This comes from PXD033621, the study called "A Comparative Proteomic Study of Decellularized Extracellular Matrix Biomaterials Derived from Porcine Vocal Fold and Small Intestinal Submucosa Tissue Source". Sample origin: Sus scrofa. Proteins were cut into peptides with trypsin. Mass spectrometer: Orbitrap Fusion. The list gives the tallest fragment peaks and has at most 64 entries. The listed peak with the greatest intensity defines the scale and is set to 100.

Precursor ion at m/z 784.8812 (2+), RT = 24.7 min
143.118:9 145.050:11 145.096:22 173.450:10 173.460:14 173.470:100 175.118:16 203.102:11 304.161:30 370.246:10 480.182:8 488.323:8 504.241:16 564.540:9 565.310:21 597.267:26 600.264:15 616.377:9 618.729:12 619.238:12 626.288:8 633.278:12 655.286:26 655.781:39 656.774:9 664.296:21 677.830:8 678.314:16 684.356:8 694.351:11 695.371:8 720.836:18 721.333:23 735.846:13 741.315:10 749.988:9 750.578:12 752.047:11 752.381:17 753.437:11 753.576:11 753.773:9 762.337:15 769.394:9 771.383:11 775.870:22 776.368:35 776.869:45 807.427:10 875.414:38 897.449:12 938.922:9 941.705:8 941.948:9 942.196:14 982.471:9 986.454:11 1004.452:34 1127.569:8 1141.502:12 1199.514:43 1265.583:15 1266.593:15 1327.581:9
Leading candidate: none found
Measured neutral mass: 1567.748 Da